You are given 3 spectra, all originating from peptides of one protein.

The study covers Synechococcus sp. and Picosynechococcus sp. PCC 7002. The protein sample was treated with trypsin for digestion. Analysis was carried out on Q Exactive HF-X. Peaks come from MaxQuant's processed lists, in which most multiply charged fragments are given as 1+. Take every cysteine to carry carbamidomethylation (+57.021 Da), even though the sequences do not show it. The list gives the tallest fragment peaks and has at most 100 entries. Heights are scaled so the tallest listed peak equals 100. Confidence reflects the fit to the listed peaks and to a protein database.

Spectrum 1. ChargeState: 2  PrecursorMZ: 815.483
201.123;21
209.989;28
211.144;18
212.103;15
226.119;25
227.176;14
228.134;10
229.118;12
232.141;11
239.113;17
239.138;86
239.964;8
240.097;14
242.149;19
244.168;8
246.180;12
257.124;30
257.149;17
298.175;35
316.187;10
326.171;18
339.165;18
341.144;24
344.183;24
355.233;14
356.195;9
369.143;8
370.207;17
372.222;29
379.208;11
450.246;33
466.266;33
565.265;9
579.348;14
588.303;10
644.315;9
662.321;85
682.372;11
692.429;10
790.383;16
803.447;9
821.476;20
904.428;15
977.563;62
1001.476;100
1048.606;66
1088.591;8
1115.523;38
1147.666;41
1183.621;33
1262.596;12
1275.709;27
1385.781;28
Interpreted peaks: 227.176 -> b2, 228.134 -> internal-VAG, 246.180 -> y2, 355.233 -> b3, 370.207 -> internal-LQQ, 466.266 -> y4, 579.348 -> y5, 692.429 -> y6, 821.476 -> y7, 977.563 -> y9, 1048.606 -> y10, 1147.666 -> y11, 1275.709 -> y12, 1385.781 -> y13-H2O
Possible peptides: {"ILQQVAGVEIIGYVK": "99%"}

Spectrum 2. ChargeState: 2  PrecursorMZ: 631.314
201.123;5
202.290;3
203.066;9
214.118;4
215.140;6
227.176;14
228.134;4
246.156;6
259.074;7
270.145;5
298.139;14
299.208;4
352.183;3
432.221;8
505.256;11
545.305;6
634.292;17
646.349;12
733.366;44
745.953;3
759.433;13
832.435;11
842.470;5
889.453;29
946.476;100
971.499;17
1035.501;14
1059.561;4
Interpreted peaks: 201.123 -> internal-SI, 203.066 -> b2, 214.118 -> internal-GGV, 228.134 -> internal-IGG, 246.156 -> y2, 298.139 -> b3-H2O, 505.256 -> y4, 634.292 -> y5, 733.366 -> y6, 832.435 -> y7, 889.453 -> y8, 946.476 -> y9, 1059.561 -> y10
Possible peptides: {"DSIGGVVECVAR": "99%"}

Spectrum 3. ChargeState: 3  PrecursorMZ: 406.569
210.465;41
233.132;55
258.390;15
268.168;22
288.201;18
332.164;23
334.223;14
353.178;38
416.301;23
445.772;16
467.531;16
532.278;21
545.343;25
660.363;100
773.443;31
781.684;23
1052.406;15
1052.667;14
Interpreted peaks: 233.132 -> a2, 268.168 -> b3-CH4SO, 332.164 -> b3, 416.301 -> y3, 545.343 -> y4, 660.363 -> y5, 773.443 -> y6, 1052.667 -> y9-H2O
Possible peptides: {"M[Oxidation]IALIDEIRK": "99%"}

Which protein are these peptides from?
Chorismate synthase (aroC, B1XIM6, Picosynechococcus sp.).

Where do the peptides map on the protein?
ILQQVAGVEIIGYVK (143-157), MIALIDEIRK (193-202), DSIGGVVECVAR (205-216).

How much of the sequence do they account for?
covered=37; length=364 residues; coverage=10%